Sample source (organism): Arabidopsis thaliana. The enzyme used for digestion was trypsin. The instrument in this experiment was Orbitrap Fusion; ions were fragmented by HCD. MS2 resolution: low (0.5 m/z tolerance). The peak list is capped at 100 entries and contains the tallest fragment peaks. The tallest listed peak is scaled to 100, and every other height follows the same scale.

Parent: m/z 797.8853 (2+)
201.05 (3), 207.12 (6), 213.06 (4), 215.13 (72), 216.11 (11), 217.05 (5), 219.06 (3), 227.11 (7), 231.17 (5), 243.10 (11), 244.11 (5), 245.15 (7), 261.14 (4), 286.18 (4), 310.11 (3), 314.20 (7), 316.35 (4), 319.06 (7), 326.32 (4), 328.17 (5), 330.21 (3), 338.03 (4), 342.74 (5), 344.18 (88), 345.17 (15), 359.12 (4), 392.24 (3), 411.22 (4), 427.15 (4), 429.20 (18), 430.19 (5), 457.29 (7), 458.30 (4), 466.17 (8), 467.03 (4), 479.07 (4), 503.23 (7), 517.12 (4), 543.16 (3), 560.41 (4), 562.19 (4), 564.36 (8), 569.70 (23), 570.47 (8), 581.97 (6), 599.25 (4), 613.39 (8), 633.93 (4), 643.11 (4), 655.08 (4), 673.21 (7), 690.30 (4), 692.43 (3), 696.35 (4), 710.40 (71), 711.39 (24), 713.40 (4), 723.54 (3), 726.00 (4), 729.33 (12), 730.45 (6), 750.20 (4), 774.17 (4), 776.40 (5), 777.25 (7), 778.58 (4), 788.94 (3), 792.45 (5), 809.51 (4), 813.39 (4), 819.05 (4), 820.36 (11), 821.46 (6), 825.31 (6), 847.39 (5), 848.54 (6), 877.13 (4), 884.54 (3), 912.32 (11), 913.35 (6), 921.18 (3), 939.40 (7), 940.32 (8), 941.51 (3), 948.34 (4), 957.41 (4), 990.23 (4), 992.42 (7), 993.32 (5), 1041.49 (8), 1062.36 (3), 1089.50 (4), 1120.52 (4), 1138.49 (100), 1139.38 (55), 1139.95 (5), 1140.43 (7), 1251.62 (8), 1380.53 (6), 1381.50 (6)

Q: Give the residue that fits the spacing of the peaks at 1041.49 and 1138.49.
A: The observed gap, 97.00, agrees with the residue mass of proline (P), 97.05.

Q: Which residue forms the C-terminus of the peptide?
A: Lysine (K).

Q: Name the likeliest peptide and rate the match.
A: TIEIPESDPFFGDK (confidence 0.99)

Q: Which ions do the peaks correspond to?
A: 215.13 [b2]; 245.15 [y2-NH3]; 344.18 [b3]; 429.20 [a4]; 457.29 [b4]; 466.17 [y4]; 569.70 [y10++]; 613.39 [y5]; 692.43 [y6-H2O]; 710.40 [y6]; 711.39 [y6 M+1]; 825.31 [y7]; 912.32 [y8]; 913.35 [y8 M+1]; 1041.49 [y9]; 1120.52 [y10-H2O]; 1138.49 [y10]; 1139.38 [y10 M+1]; 1251.62 [y11]